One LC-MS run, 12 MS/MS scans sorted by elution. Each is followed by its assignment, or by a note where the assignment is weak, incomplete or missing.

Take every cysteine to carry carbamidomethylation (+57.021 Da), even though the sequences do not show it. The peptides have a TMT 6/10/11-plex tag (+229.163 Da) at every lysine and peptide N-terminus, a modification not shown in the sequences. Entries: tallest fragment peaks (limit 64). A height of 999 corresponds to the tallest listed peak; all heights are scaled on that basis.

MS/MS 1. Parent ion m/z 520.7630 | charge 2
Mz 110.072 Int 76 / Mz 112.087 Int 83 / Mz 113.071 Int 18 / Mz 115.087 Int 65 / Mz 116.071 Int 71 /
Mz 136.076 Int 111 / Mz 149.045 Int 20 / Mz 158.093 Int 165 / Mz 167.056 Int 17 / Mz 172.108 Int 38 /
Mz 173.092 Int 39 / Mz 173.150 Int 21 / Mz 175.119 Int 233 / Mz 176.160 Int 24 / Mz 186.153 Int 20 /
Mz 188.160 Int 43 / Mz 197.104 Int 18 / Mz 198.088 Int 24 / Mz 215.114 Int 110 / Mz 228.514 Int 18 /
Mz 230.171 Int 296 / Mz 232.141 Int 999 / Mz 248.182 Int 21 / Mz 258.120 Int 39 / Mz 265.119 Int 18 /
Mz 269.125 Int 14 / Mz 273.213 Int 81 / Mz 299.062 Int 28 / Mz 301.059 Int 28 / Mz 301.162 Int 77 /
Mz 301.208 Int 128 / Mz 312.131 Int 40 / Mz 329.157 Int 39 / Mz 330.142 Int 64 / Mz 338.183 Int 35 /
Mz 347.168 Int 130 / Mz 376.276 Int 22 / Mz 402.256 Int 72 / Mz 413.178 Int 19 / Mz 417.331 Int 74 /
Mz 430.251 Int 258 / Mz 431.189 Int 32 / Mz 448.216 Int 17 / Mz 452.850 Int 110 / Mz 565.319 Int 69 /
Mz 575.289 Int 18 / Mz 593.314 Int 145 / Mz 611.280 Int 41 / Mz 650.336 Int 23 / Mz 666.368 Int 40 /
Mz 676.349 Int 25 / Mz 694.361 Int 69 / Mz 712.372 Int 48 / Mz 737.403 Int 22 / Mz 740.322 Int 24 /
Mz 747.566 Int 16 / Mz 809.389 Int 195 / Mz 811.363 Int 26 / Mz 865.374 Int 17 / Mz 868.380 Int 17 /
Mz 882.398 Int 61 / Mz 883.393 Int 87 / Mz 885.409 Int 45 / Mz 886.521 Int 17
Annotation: nothing assigned
Candidate sequences: unidentified
Observed mass: 1039.511 Da

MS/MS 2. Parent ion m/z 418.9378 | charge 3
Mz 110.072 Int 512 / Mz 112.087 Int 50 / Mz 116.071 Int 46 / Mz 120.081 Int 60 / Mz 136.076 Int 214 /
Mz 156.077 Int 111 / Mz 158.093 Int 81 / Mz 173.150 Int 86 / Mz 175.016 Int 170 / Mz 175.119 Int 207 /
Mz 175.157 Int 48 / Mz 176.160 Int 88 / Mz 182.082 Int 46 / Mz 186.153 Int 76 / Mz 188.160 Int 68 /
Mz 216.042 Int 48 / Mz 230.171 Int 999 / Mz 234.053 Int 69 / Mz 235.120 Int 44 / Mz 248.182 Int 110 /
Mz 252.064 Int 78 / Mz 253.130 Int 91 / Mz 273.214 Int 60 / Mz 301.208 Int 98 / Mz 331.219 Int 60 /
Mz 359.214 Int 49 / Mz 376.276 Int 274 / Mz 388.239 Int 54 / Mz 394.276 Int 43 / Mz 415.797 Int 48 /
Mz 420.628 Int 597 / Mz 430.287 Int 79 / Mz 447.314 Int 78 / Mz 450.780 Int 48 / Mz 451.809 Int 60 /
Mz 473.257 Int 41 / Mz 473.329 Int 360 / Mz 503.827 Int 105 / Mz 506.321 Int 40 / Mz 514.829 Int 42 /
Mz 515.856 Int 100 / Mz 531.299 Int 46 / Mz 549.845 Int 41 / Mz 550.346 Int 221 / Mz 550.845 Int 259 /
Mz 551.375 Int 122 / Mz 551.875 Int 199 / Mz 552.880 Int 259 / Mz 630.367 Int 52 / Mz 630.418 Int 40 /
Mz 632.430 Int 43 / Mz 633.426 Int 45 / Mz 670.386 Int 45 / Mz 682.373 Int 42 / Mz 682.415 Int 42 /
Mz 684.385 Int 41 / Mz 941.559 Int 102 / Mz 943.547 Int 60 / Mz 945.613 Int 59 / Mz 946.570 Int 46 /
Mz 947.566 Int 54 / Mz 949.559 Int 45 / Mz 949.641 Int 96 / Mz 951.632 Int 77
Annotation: nothing assigned
Candidate sequences: no peptide assigned
Observed mass: 1253.792 Da

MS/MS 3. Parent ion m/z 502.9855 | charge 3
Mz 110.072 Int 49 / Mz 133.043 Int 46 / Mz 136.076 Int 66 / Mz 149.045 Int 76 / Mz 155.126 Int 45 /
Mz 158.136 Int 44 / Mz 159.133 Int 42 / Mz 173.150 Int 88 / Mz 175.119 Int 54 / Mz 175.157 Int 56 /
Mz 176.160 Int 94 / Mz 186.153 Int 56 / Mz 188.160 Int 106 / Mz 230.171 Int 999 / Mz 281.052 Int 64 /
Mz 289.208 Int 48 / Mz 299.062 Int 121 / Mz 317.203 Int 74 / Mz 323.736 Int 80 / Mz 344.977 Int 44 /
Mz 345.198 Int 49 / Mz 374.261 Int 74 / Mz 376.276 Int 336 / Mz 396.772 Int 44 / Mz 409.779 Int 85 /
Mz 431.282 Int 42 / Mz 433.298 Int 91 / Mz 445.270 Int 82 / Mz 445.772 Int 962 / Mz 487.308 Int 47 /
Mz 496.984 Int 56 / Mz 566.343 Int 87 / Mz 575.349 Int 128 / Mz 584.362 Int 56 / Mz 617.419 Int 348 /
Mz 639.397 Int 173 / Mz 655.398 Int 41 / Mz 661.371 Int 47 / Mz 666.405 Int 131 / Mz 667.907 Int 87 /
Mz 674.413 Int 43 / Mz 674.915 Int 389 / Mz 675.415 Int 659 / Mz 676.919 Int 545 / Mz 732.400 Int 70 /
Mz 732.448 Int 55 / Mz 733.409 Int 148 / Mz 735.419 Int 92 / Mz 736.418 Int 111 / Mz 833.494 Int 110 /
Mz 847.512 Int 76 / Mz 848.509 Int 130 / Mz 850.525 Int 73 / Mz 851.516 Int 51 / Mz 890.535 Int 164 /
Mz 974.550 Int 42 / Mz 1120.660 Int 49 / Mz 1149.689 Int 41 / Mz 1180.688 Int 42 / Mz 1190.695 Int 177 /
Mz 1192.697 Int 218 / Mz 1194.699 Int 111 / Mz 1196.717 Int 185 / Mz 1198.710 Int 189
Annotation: 376.28 = y1 +K, 617.42 = y3 +IQ, 732.45 = y4 +D, 833.49 = y5 +T, 317.20 = b1 +S, 890.54 = b4 +KTD, 445.77 = b4(2+), 566.34 = b6(2+) +IQ, 487.31 = y2-NH3, 289.21 = a1, 496.98 = precursor-H2O(3+), 230.17 = intact tag
Candidate sequences:
#1 SKTDIQK (confidence 80%)
#2 something else (confidence 20%)
Observed mass: 1505.935 Da

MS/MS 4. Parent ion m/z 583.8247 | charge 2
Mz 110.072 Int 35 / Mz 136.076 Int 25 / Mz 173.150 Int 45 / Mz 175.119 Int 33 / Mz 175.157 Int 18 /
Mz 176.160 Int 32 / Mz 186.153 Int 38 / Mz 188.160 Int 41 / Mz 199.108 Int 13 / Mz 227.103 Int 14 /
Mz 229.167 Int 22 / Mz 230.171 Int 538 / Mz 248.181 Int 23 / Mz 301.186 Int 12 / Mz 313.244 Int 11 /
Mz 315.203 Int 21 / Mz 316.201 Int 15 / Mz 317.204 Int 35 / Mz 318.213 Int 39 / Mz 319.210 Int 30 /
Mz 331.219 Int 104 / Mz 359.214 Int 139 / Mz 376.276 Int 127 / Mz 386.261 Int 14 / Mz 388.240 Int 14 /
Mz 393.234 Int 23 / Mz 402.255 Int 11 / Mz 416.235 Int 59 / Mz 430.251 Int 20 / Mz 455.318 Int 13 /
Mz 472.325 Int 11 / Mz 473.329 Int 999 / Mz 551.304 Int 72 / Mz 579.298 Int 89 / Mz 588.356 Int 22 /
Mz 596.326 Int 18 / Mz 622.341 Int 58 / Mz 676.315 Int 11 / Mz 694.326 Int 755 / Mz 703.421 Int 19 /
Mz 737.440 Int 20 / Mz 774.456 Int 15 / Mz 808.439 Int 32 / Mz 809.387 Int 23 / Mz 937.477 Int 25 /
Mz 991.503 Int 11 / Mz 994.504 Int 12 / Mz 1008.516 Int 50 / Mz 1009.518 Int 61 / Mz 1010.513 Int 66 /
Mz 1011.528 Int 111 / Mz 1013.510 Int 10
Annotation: nothing assigned
Candidate sequences: unassigned
Observed mass: 1165.635 Da

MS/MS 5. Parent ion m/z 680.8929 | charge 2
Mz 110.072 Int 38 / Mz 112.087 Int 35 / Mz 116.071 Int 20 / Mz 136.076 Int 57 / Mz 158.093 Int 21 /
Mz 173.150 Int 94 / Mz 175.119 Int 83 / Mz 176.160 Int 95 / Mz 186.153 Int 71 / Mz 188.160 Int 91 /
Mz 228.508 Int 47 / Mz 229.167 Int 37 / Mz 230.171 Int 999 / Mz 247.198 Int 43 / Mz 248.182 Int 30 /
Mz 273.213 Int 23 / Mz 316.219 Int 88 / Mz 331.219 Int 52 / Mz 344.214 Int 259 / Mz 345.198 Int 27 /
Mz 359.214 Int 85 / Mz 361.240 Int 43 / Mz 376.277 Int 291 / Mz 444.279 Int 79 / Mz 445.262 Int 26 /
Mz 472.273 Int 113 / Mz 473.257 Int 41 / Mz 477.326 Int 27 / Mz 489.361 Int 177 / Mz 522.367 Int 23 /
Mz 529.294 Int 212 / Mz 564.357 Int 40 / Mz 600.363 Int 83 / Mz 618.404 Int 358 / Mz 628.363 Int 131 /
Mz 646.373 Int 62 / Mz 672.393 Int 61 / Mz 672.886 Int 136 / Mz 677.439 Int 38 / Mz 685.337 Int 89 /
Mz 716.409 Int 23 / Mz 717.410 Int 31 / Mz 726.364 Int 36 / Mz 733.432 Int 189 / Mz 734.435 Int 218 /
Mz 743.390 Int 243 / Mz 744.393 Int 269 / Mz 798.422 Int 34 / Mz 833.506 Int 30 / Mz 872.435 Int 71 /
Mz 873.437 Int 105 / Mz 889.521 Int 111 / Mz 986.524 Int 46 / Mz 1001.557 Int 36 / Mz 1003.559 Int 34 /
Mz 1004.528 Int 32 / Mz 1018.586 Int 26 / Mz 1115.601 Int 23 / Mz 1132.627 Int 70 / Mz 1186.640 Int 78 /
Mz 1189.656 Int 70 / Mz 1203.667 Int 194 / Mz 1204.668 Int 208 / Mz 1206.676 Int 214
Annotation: 376.28 = y1 +K, 489.36 = y2 +L, 618.40 = y3 +E, 733.43 = y4 +D, 344.21 = b1 +N, 628.36 = b4 +ING, 743.39 = b5 +D, 872.44 = b6 +E, 716.41 = y4-NH3, 726.36 = b5-NH3, 316.22 = a1, 230.17 = intact tag
Candidate sequences:
#1 NINGDELK (confidence 75%)
#2 something else (confidence 25%)
Observed mass: 1359.771 Da

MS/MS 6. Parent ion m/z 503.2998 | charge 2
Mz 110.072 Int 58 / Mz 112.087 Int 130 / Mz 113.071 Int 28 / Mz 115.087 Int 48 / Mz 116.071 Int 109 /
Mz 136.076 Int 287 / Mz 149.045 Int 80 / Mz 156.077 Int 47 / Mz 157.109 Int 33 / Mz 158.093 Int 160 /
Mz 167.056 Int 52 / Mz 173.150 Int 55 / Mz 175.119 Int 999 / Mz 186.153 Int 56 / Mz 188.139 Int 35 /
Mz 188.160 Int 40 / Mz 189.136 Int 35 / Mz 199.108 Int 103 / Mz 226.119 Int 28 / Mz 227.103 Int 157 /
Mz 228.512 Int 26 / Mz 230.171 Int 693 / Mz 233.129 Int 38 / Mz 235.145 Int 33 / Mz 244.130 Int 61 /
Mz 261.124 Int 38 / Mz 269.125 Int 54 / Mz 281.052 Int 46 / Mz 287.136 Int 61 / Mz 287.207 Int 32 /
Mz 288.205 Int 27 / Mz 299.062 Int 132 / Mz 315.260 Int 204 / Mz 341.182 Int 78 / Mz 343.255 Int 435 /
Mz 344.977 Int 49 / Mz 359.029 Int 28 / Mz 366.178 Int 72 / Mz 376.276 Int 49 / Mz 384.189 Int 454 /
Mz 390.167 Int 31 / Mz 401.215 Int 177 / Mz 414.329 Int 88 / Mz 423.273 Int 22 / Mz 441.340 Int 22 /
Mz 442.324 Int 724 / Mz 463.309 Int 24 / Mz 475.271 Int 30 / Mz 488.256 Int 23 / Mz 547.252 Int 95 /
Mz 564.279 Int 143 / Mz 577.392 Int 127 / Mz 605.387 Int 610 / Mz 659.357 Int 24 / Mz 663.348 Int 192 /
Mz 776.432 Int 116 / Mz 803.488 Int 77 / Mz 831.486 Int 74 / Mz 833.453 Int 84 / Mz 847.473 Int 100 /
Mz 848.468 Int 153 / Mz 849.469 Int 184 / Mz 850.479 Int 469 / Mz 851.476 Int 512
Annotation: nothing assigned
Candidate sequences: no peptide assigned
Observed mass: 1004.585 Da

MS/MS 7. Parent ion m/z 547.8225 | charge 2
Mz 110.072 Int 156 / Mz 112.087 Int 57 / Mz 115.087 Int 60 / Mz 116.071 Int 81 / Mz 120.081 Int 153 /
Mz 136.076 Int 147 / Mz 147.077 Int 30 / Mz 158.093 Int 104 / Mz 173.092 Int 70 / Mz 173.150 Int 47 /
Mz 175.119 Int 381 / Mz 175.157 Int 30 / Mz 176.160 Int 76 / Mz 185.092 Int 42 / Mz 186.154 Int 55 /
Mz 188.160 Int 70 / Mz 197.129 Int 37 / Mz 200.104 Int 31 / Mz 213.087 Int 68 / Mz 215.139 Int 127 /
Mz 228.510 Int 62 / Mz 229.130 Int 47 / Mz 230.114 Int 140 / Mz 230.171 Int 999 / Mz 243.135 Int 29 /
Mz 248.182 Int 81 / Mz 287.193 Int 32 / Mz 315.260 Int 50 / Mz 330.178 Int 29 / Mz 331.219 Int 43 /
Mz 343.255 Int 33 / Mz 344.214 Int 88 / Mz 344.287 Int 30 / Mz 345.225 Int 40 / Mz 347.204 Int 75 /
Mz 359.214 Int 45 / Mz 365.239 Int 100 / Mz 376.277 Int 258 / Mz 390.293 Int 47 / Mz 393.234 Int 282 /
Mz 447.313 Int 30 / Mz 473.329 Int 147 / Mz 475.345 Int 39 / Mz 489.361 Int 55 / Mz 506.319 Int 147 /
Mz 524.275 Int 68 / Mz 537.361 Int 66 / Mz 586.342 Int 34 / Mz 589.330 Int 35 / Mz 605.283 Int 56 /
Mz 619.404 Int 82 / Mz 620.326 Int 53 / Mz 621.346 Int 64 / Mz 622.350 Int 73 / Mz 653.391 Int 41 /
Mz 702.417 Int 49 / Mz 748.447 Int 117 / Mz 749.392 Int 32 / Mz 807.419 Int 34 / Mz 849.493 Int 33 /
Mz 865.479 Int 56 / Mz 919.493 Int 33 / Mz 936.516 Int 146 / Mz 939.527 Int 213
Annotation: 175.12 = y1 +R, 347.20 = y3 +TA, 589.33 = y5 +IE, 702.42 = y6 +I, 393.23 = b1 +Y, 506.32 = b2 +I, 619.40 = b3 +I, 748.45 = b4 +E, 849.49 = b5 +T, 158.09 = y1-NH3, 229.13 = y2-NH3, 330.18 = y3-NH3, 230.11 = y4-NH3(2+), 365.24 = a1, 112.09 = imm(R-NH3), 136.08 = imm(Y), 230.17 = intact tag
Candidate sequences:
#1 YIIETAR (confidence 85%)
#2 something else (confidence 15%)
Intensity explained: 47%
Cleavages seen: 6 of 6
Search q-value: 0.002
From protein: N-glycosylase/DNA lyase (OGG1, P53397)
Position in protein: 192-198
Observed mass: 1093.630 Da

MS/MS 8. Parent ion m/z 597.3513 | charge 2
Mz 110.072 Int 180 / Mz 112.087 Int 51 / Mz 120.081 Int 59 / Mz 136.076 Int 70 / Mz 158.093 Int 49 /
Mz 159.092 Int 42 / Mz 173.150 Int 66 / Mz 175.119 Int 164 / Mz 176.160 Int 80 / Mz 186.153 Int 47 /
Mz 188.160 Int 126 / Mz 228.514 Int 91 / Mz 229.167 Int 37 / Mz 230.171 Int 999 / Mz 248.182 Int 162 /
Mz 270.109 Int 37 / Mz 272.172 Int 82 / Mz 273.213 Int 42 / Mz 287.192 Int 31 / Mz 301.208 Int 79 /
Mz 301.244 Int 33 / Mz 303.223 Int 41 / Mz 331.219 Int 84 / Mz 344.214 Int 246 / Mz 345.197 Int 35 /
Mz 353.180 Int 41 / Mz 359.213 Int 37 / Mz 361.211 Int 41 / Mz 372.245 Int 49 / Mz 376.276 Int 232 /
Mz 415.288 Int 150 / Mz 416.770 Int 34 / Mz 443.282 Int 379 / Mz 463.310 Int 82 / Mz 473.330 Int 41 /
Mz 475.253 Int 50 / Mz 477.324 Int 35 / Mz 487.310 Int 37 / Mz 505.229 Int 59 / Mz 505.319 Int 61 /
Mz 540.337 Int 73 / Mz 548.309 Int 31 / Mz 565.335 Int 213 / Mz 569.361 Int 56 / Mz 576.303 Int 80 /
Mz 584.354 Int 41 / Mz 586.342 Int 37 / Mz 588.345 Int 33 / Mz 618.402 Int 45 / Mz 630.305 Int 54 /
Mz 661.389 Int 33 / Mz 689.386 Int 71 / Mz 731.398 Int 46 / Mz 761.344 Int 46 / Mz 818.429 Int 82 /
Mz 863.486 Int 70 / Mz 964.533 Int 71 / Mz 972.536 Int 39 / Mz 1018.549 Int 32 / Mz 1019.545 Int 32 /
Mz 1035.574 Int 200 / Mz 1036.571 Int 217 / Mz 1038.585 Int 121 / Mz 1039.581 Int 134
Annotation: nothing assigned
Candidate sequences: no reliable match
Observed mass: 1192.688 Da

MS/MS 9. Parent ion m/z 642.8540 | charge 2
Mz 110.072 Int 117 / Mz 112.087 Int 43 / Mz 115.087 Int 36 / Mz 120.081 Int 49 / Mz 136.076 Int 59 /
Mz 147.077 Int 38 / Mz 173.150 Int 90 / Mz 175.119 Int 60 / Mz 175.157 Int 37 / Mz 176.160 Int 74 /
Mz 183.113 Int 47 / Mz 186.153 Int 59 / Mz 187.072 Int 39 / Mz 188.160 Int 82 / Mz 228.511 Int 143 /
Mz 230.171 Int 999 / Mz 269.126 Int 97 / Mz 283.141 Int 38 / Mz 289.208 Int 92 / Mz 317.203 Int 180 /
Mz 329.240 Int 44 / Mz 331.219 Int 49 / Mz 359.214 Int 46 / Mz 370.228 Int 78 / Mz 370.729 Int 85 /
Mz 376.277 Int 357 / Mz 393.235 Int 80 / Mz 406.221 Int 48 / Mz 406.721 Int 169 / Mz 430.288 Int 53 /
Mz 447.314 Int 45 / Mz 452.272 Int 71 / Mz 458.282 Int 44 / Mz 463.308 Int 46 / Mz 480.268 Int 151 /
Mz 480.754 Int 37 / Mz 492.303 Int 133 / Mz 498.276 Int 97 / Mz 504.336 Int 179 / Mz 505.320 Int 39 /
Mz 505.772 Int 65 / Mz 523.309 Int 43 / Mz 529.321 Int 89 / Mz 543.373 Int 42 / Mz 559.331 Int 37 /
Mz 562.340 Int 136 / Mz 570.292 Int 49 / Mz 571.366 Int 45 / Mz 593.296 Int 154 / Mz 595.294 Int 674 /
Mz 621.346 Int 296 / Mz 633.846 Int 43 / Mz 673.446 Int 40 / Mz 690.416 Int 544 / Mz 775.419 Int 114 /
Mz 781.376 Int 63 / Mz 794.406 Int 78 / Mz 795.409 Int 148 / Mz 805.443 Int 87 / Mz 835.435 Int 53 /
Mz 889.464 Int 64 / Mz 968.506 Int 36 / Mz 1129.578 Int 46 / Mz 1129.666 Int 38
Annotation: 376.28 = y1 +K, 447.31 = y2 +A, 562.34 = y3 +D, 317.20 = b1 +S, 480.27 = b2 +Y, 595.29 = b3 +D, 430.29 = y2-NH3, 289.21 = a1, 452.27 = a2, 633.85 = precursor-H2O(2+), 136.08 = imm(Y), 230.17 = intact tag
Candidate sequences:
#1 SYDQDAK (confidence 70%)
#2 something else (confidence 30%)
Observed mass: 1283.693 Da

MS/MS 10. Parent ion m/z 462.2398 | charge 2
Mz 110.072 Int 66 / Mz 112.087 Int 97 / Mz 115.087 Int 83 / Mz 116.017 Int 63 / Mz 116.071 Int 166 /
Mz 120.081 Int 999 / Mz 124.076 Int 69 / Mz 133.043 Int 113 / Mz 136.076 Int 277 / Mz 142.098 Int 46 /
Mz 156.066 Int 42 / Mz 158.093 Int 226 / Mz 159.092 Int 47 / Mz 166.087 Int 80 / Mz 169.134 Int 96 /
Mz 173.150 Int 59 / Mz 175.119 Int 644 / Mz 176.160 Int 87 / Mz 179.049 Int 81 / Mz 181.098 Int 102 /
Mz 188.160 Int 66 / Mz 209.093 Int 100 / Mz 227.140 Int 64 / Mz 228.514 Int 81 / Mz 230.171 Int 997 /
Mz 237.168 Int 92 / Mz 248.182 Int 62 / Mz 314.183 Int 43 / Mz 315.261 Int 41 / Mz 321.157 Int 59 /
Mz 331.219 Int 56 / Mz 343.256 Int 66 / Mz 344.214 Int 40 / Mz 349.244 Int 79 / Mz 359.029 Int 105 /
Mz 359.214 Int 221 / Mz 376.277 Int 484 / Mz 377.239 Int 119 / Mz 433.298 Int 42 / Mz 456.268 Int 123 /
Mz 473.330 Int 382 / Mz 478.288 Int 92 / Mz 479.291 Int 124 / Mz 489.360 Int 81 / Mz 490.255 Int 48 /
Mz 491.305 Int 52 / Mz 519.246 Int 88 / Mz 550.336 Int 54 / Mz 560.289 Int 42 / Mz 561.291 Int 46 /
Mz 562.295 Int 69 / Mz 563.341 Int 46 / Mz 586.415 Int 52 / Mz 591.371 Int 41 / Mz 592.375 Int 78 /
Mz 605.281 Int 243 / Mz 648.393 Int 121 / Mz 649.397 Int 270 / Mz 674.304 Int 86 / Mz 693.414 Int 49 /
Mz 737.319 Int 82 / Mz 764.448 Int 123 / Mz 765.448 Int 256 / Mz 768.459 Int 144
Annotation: nothing assigned
Candidate sequences: none found
Observed mass: 922.465 Da

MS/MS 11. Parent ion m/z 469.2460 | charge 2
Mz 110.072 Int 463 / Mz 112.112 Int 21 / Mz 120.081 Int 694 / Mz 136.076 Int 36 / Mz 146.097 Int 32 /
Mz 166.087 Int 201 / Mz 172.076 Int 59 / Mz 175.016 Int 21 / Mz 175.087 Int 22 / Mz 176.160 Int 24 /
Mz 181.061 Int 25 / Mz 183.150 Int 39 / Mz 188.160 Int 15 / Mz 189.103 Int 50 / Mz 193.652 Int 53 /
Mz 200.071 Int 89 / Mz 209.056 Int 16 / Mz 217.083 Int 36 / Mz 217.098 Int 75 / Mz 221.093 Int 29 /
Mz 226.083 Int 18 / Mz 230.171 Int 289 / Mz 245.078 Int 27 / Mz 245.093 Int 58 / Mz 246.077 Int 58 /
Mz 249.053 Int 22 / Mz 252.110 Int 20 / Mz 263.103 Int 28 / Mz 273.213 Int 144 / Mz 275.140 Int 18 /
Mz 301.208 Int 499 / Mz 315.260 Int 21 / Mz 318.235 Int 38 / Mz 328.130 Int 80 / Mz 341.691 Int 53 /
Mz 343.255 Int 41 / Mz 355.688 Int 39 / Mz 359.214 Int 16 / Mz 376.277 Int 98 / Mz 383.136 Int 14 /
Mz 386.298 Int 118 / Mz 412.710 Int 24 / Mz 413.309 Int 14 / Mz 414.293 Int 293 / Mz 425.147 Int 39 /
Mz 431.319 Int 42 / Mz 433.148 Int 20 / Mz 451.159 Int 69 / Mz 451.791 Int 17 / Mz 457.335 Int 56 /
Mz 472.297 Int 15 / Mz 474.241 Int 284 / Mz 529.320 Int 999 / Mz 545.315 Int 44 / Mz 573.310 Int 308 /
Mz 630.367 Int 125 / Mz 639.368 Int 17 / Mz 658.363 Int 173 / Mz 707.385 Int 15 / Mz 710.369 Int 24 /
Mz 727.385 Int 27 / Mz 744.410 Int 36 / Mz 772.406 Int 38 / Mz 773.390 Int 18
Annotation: nothing assigned
Candidate sequences: not identified
Observed mass: 936.477 Da

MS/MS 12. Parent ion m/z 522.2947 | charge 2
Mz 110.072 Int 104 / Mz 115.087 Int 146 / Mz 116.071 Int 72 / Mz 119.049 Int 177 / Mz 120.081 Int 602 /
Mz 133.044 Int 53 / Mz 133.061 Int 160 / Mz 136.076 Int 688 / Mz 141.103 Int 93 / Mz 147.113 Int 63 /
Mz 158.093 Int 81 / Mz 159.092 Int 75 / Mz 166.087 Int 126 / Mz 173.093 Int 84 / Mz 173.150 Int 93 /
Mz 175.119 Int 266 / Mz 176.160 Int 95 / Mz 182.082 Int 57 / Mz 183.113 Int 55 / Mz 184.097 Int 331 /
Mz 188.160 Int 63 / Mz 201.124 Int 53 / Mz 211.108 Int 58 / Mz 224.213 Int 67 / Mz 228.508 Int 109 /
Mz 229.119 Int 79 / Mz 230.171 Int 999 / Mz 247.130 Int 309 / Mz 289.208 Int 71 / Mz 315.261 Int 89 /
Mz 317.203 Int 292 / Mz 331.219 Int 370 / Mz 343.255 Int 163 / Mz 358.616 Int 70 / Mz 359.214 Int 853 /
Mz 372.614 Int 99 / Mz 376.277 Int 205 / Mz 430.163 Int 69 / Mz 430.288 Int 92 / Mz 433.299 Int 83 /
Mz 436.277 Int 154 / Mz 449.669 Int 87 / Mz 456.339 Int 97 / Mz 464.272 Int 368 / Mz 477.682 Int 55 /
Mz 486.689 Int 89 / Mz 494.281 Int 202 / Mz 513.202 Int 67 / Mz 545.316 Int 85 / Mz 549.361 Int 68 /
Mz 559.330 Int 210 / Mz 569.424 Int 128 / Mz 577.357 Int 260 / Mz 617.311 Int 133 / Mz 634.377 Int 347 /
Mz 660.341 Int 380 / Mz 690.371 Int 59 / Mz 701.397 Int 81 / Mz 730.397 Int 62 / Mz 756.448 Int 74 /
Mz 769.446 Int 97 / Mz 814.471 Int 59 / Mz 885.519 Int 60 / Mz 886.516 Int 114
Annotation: nothing assigned
Candidate sequences: no peptide assigned
Observed mass: 1042.575 Da

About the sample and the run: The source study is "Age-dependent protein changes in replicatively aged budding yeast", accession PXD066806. The sample was obtained from Saccharomyces cerevisiae. The study asks which nuclear proteins change in abundance in the earliest stages of replicative aging in budding yeast. Nuclei from young daughter cells (about 0-2 generations) and moderately aged mother cells (about 6-7 generations) from mini-chemostat aging devices were compared by TMT proteomics, with 5 biological replicates per group multiplexed together. Sample details: strain: BY4743 (diploid); material: isolated nuclei. The digestion used trypsin. Tandem mass spectra were obtained on Q Exactive.